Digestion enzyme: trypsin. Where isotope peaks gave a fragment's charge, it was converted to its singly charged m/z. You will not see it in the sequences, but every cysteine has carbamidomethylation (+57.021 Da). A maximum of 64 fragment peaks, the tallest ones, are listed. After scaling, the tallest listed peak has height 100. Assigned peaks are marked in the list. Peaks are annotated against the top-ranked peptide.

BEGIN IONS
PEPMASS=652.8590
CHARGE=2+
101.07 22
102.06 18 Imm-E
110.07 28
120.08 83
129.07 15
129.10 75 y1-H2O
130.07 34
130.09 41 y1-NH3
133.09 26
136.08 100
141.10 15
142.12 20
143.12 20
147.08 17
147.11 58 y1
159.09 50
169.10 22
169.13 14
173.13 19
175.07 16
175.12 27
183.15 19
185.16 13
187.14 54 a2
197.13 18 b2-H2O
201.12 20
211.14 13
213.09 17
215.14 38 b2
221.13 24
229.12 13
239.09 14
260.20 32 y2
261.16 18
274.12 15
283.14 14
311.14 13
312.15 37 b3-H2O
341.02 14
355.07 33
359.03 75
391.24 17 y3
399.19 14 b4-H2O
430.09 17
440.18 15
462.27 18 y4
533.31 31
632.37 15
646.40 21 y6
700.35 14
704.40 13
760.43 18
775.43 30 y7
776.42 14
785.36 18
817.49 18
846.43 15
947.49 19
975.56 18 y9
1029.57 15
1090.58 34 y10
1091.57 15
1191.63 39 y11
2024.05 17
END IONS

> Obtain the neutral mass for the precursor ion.
Result 1303.703 Da; calc: (m/z − 1.00728) × 2.

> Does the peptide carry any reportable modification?
No, there is none to report.

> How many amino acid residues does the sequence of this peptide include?
Residue count: 12.

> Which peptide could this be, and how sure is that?
* ITDSLEALAMIK (confidence 0.98)

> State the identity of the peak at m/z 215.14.
m/z 215.14 is assigned as b2, that is, the first 2 residues (IT), charge 1+.